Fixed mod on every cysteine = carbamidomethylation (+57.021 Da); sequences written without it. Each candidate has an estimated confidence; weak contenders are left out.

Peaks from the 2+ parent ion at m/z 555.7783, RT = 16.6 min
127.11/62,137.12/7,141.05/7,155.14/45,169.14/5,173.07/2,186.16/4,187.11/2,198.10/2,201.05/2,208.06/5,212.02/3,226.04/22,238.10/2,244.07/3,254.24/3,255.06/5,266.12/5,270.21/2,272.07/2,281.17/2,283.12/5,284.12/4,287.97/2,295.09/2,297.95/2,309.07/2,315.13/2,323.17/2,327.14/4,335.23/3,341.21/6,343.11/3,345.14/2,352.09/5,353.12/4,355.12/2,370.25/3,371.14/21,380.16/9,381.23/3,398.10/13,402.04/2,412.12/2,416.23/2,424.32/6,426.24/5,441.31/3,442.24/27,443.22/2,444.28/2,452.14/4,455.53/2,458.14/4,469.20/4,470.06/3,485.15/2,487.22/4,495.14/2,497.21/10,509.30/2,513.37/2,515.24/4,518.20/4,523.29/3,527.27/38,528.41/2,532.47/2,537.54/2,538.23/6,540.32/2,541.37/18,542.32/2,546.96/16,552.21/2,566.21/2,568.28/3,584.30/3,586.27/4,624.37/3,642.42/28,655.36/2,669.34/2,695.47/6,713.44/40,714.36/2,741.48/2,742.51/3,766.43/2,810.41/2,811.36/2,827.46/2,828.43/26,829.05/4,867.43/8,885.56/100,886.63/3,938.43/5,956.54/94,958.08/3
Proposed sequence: GPAGDATVASEK(+8)
Certainty: 0.99
Alternative assignments: none
Elemental formula: C39[13C]6H75N11[15N]2O19; Share of listed intensity explained: 74%; Bond coverage: 10 of 11; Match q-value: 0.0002; Taxon: Homo sapiens; Observed mass: 1109.542 Da
Annotated peaks:
127.11: a2
155.14: y1 or b2
198.10: a3
208.06: b3-H2O
226.04: b3
283.12: b4
370.25: a5
371.14: y3
380.16: b5-H2O
398.10: b5
424.32: y4-H2O
442.24: y4
443.22: y4 iso1
469.20: b6
523.29: y5-H2O
527.27: y11^2
541.37: y5
546.96: prec-H2O^2
552.21: b7-H2O
624.37: y6-H2O
642.42: y6
669.34: b8
695.47: y7-H2O
713.44: y7
714.36: y7 iso1
827.46: b10
828.43: y8
867.43: y9-H2O
885.56: y9
886.63: y9 iso1
956.54: y10

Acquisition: The sample material stems from Homo sapiens. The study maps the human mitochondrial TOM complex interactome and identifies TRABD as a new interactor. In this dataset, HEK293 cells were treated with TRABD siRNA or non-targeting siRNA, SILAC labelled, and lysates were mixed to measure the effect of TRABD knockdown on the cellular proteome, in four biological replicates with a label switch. Conditions of this sample: strain: HEK293 Flp-In T-REx; material: whole cell lysate; medium: SILAC DMEM high glucose with 10% dialyzed FBS; time: 72 h after siRNA transfection; silac mix: TRABD siRNA versus non-targeting siRNA. The digest was prepared with trypsin. Mass spectrometer: Orbitrap Ascend. Fragmentation method: HCD. Fragment masses are of low resolution, good to about 0.5 m/z.